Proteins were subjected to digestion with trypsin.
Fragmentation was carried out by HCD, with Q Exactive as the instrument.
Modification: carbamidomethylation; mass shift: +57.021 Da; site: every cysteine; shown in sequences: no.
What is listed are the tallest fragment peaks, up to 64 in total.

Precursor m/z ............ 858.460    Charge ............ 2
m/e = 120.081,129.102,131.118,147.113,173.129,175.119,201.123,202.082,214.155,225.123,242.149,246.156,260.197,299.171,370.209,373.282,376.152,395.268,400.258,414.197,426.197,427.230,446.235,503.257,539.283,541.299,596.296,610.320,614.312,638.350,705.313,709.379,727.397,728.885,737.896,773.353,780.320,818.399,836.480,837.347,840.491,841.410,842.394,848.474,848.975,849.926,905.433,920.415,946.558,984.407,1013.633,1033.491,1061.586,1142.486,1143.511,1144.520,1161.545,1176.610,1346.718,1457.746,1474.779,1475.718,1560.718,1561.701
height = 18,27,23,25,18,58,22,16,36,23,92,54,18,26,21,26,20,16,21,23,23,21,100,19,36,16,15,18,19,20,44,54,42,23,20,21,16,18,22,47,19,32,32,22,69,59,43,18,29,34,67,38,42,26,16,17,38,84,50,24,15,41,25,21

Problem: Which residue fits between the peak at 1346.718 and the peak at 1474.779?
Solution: Gap 128.061: glutamine (Q), residue mass 128.059.

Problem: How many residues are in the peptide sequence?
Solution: Residue count: 16.

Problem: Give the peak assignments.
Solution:
mz,ion
147.113,y1
260.197,y2
373.282,y3
946.558,y9
1061.586,y10
1176.610,y11
1346.718,y13
1474.779,y14
737.896,y14++
242.149,b2
370.209,b3
427.230,b4
129.102,y1-H2O
1457.746,y14-NH3
728.885,y14-H2O++
225.123,b2-NH3
214.155,a2
299.171,int QGI
414.197,int QGID

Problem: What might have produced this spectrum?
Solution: LQQGIDN[Deamidated]STANSILIK
Probability correct: 0.95
Also possible: nothing close

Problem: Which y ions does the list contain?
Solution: y1, y2, y3, y9, y10, y11, y13 and y14.

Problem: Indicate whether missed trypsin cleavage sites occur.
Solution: No.